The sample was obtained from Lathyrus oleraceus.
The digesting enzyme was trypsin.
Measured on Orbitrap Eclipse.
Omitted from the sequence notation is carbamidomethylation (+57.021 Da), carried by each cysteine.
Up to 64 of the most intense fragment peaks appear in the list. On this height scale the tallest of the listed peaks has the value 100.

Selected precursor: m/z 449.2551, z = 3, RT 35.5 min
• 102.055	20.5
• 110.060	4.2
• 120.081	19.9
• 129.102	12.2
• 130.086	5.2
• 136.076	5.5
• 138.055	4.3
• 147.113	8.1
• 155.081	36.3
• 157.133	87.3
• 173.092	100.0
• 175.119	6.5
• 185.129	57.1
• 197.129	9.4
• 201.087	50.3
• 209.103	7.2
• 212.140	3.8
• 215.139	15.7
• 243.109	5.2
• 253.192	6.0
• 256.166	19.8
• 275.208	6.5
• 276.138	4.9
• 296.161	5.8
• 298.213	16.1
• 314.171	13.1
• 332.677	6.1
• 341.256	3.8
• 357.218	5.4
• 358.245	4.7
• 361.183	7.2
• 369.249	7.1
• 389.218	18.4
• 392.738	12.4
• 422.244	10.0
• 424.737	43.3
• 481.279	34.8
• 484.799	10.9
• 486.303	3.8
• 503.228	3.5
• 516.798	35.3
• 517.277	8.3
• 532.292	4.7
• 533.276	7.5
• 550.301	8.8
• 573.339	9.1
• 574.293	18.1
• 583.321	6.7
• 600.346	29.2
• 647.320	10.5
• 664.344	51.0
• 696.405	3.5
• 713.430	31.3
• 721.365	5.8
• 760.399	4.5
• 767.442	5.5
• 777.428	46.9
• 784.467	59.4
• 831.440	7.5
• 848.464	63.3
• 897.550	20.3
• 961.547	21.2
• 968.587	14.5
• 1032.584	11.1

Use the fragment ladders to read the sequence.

Since the precursor at m/z 449.2551 has charge 3+, its neutral mass is 1344.743 Da.

From a start of water plus a proton (19.018), the y ions read from the C-terminal end:
y1 147.113: +128.095 = K
y2 275.208: +128.095 = K
y3 422.244: +147.036 = M(+15.99)
y4 550.301: +128.057 = Q
y5 664.344: +114.043 = N
y6 777.428: +113.084 = L/I
y7 848.464: +71.036 = A
y8 961.547: +113.083 = L/I
y9 1032.584: +71.037 = A
Last y ion to whole peptide (MH+): 313.17 = a gap, not read here

The b series goes from the N-terminus, and its starting value is a proton (1.007):
b2 201.087: +200.080 = a gap that fits A + E (order open)
b3 314.171: +113.084 = L/I

Combined: [200.080 Da]LALALNQM[Oxidation]KK. These steps give only the mass of each gap. Leu and Ile weigh the same, so both are written L.

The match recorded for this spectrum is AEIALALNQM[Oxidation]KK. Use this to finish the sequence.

AE weighs 200.080, for the gap of 200.080.
Total: 1344.744 Da calculated, 1344.743 Da from the precursor.

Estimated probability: 99%
Matched peaks:
102.06  immonium E
129.10  y1-H2O
130.09  y1-NH3
147.11  y1
157.13  int IA-CO
173.09  a2
185.13  int IA
201.09  b2
243.11  int NQ
256.17  int ALA
275.21  y2
276.14  int M[Oxidation]K
296.16  b3-H2O
298.21  int IAL
314.17  b3
332.68  y5^2+
357.22  y6-CH4SO^2+
358.25  y3-CH4SO
369.25  int IALA
389.22  y6^2+
392.74  y7-CH4SO^2+
422.24  y3
424.74  y7^2+
481.28  y8^2+
484.80  y9-CH4SO^2+
486.30  y4-CH4SO
503.23  int LNQM[Oxidation]
516.80  y9^2+
532.29  y4-H2O
533.28  y4-NH3
550.30  y4
573.34  y10^2+
600.35  y5-CH4SO
647.32  y5-NH3
664.34  y5
713.43  y6-CH4SO
760.40  y6-NH3
777.43  y6
784.47  y7-CH4SO
831.44  y7-NH3
848.46  y7
897.55  y8-CH4SO
961.55  y8
968.59  y9-CH4SO
1032.58  y9